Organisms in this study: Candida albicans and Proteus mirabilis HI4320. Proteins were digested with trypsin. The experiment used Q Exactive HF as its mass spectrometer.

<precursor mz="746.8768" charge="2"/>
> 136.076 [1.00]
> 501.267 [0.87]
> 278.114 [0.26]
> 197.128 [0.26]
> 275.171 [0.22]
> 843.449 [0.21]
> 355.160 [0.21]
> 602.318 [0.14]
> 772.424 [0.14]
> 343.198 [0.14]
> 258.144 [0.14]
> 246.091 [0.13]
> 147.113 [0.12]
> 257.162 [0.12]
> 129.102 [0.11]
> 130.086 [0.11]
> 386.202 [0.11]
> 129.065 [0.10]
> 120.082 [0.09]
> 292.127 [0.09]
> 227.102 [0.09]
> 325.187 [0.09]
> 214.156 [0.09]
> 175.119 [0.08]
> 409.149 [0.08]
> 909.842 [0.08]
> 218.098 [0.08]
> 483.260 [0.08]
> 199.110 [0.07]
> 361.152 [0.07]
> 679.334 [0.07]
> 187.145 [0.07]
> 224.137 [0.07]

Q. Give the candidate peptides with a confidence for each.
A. GAYNMIAGLTPEQK, probability 99%

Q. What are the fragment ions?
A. b2 at 129.065 | y1-18 at 129.102 | y1-17 at 130.086 | imm Y at 136.076 | y1 at 147.113 | int(TP) at 199.110 | int(NM-28) at 218.098 | int(PE) at 227.102 | int(NM) at 246.091 | y2-18 at 257.162 | y2-17 at 258.144 | y2 at 275.171 | int(YN) at 278.114 | b3 at 292.127 | int(AGLT) at 343.198 | int(PEQ) at 355.160 | y3-18 at 386.202 | y4-18 at 483.260 | y4 at 501.267 | y5 at 602.318 | y7 at 772.424 | y8 at 843.449

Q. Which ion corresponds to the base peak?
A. What appears at m/z 136.076 is imm Y, namely the immonium ion of tyrosine.

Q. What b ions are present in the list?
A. b2 and b3.

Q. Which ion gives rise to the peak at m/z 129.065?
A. Ion: b2. m/z: 129.065. Corresponds to the first 2 residues (GA), charge 1+.